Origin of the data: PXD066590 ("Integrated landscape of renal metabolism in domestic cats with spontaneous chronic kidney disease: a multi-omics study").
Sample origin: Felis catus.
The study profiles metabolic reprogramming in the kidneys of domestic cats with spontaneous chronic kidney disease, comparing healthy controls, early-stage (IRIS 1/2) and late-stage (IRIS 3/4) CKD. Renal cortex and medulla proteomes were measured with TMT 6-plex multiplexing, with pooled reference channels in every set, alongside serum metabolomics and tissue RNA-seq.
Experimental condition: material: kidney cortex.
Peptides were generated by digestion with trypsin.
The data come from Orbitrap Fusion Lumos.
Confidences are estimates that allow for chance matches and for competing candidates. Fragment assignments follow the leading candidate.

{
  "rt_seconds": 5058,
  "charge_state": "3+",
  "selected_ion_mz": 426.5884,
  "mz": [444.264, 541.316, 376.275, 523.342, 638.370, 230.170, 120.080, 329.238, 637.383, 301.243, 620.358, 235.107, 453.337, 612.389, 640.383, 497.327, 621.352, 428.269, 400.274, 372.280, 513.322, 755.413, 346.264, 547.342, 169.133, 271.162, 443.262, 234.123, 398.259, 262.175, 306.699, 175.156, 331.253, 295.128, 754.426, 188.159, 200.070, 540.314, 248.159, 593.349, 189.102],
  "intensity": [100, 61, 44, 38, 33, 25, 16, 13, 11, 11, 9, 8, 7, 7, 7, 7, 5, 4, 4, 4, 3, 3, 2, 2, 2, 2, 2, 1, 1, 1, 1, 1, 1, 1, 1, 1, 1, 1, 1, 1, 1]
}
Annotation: y1 +K[TMT6plex] 376.275, y2 +F 523.342, y2++ 262.175, y3 +N[Deamidated] 638.370, b1 +[TMT6plex]-V 329.238, b2 +D 444.264, b3 +P 541.316, b4 +V 640.383, b5 +N[Deamidated] 755.413, y3-H2O 620.358, a1 301.243, a3 513.322, a4 612.389, immonium F 120.080, tag ion 230.170
Candidate sequences:
#1 [TMT6plex]-VDPVN[Deamidated]FK[TMT6plex], secure
Modifications: a TMT 6/10/11-plex tag on the N-terminus, deamidation on N5 and a TMT 6/10/11-plex tag on K7; Calculated monoisotopic mass: 1276.7433 Da; Mass error: +0.1 ppm; Matched intensity: 83%; Bonds covered: 6 of 6; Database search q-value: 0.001; Precursor neutral mass: 1276.743 Da; Stretches of unproven order: none